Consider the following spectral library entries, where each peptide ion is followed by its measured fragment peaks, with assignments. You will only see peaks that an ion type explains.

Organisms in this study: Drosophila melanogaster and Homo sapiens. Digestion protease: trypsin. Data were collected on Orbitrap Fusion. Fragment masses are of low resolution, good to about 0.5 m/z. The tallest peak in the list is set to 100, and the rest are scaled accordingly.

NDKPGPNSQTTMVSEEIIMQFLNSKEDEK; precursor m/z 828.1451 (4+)
970.5[100%] = y16++
129.1[71%] = y1-H2O+
1019.9[41%] = y17++
1085.6[40%] = y18++
1135.9[38%] = y19++
684.8[37%] = y11++
962.3[37%] = y8+
276.2[35%] = y2+
849.2[30%] = y7+
926.9[29%] = y15++
120.1[27%] = imm(F)
648.3[26%] = y5+
1186.6[25%] = y20++
581.2[25%] = a6+
1109.4[24%] = y9+
230.1[24%] = b2+
797.8[24%] = y13++
1091.5[22%] = y9-H2O+
862.5[20%] = y14++
520.2[20%] = y4+ or b10++
Estimated confidence: very high, 99%

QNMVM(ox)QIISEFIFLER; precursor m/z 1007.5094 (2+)
999.0[100%] = precursor-H2O++
456.1[61%] = b4-NH3+
1153.5[51%] = y9+
603.1[48%] = b5-NH3+
243.1[47%] = b2+
1154.5[40%] = y9+ 13C
1040.4[34%] = y8+
357.0[33%] = b3-NH3+
374.1[32%] = b3+
356.2[31%] = b3-H2O+
564.2[27%] = y4+
417.2[23%] = y3+
455.1[21%] = b4-H2O+
677.5[18%] = y5+
1266.5[17%] = y10+
175.1[17%] = y1+
225.1[16%] = b2-H2O+
953.3[16%] = y7+
473.1[15%] = b4+
824.3[14%] = y6+
1267.5[13%] = y10+ 13C
731.4[12%] = b6-NH3+
304.2[12%] = y2+
620.1[11%] = b5+
457.1[11%] = b4-NH3+ 13C
1135.5[11%] = y9-H2O+
954.3[11%] = y7+ 13C
215.0[10%] = a2+
Estimated confidence: very high, 99%

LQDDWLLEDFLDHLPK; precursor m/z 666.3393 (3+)
159.0[100%] = imm(W)
244.1[88%] = y2+
1113.4[58%] = y9+
120.0[55%] = imm(F)
613.8[53%] = y10++
494.2[50%] = y4+
984.4[47%] = y8+
609.3[44%] = y5+
225.1[43%] = b2-NH3+
357.2[42%] = y3+
242.1[40%] = b2+
1114.4[31%] = y9+ 13C
670.5[30%] = y11++
641.1[28%] = b5-NH3+
869.4[26%] = y7+
1226.5[26%] = y10+
1227.5[24%] = y10+ 13C
129.0[23%] = y1-H2O+
147.1[19%] = y1+
878.2[18%] = y14++
Estimated confidence: very high, 99%